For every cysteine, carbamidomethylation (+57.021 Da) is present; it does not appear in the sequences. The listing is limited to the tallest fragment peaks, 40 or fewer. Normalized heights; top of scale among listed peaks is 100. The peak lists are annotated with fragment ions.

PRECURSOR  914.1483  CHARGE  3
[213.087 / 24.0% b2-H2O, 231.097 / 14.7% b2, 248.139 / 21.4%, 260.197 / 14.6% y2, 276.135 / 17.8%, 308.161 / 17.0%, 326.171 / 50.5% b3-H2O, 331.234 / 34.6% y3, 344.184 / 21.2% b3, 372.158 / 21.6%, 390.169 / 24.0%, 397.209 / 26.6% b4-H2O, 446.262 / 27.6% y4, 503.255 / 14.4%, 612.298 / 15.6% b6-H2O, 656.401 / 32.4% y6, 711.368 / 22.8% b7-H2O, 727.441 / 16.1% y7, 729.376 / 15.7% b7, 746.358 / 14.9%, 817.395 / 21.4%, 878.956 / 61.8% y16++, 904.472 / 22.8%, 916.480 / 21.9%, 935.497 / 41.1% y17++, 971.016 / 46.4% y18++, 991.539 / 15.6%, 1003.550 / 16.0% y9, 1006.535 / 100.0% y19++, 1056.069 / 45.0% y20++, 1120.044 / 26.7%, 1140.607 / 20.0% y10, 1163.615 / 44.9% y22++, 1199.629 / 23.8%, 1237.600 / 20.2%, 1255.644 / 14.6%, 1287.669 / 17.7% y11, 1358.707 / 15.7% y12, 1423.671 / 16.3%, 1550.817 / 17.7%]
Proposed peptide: ETLASQVAALGNVQAFHFEAPLN(deam)ALK (prob. 0.99)
Mods: deamidation on N23
Chemical formula: C124H194N32O38
Monoisotopic mass: 2739.4232 Da
Matched intensity: 69%
Bond coverage: 17 of 25
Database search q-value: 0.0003
Observed mass: 2739.423 Da
Order taken from the database: E1-T2, S5-Q6, G11-Q14, F18-E19, P21-L22, L25-K26

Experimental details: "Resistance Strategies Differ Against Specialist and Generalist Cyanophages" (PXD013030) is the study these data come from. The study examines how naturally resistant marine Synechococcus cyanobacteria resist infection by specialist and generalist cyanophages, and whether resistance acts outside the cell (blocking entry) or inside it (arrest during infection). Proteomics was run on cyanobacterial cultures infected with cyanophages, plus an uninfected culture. The sample: organism: Synechococcus; treatment: cyanophage infection. Proteolysis was carried out with trypsin. MS/MS on Q Exactive, fragmentation by HCD.